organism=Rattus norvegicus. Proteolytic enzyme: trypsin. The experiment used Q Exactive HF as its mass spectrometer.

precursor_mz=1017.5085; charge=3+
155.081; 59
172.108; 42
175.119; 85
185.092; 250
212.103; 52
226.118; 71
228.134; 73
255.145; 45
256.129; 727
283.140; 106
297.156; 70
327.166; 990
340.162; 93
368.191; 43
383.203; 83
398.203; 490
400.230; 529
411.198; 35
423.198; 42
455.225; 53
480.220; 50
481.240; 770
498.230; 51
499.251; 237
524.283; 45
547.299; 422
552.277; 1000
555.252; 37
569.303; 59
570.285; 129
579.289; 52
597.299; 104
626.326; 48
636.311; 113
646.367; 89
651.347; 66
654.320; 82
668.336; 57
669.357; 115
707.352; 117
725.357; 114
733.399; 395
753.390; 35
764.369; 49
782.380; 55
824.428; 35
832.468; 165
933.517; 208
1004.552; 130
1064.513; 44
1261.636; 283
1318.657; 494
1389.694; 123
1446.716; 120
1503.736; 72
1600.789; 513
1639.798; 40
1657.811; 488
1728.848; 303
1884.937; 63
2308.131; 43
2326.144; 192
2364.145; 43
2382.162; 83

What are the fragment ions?
y1 (175.119), y4 (400.230), y5 (547.299), y6 (646.367), y7 (733.399), y8 (832.468), y9 (933.517), y10 (1004.552), y12 (1261.636), y13 (1318.657), y14 (1389.694), y15 (1446.716), y16 (1503.736), y17 (1600.789), y18 (1657.811), y19 (1728.848), y21 (1884.937), y28 (2382.162), b2 (185.092), b3 (256.129), b4 (327.166), b5 (398.203), b6 (499.251), b7 (570.285), b8 (669.357), y4-NH3 (383.203), y18-H2O (1639.798), y27-NH3 (2308.131), y28-H2O (2364.145), b6-H2O (481.240), b7-H2O (552.277), b8-H2O (651.347), a3 (228.134), GP internal (155.081), GPG internal (212.103), PGA internal (226.118), GPGA internal (283.140), PGGAG internal (340.162)

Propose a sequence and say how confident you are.
(ac)-AAAAATAVGPGAGSAGVAGPGGAGPC(cam)ATVSVFPGAR (confidence 0.99)